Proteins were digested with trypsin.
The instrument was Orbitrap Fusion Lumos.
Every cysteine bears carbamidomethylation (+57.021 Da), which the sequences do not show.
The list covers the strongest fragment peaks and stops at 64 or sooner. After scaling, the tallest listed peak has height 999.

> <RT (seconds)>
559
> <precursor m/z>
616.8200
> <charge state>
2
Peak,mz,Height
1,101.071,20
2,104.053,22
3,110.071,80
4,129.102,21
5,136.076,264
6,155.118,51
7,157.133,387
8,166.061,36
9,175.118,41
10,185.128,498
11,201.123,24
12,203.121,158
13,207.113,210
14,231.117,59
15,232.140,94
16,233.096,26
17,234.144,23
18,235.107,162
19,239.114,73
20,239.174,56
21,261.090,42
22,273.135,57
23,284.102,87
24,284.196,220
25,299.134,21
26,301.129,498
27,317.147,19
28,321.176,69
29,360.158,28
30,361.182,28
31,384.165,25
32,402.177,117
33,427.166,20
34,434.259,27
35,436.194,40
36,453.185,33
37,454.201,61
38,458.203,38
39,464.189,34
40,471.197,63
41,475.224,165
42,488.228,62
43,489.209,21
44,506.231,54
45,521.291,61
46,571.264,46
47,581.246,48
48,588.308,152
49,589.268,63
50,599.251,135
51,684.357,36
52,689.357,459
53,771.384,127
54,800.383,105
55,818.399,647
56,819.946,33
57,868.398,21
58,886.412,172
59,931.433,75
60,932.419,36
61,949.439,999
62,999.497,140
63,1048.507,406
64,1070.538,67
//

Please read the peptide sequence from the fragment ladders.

With a charge of 2+, the precursor at m/z 616.8200 amounts to 1231.625 Da as a neutral molecule.

y ladder (C-terminus first), start = water + proton (19.018):
y1 175.118: +156.100 = R
y2 232.140: +57.022 = G
y3 361.182: +129.042 = E
y4 475.224: +114.042 = N
y5 588.308: +113.084 = L/I
y6 689.357: +101.049 = T
y7 818.399: +129.042 = E
y8 949.439: +131.040 = M
y9 1048.507: +99.068 = V
Difference between MH+ and the last y ion: 184.13 = tentatively A + L/I, order unknown

The b series is read from the N-terminus and starts from a proton (1.007):
b2 185.128: +184.121 = tentatively A + L/I, order unknown
b3 284.196: +99.068 = V

So far the sequence reads {184.121}VMETLNEGR, with masses in place of the unread parts. L = Leu or Ile.

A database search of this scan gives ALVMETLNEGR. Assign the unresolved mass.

184.121: AL, 184.121 by calculation
Its calculated mass is 1231.623 Da, and the precursor gives 1231.625.

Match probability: 0.99
Annotated peaks: 949.44 (y8), 818.40 (y7), 185.13 (b2), 689.36 (y6), 1048.51 (y9), 157.13 (a2), 284.20 (b3), 475.22 (y4), 203.12 (int. VM-CO), 588.31 (y5), 800.38 (y7-H2O), 232.14 (y2), 931.43 (y8-H2O), 231.12 (int. VM), 261.09 (int. ME), 175.12 (y1), 458.20 (y4-NH3), 932.42 (y8-NH3), 361.18 (y3), 360.16 (int. VME), 233.10 (int. ME-CO), 104.05 (immonium M)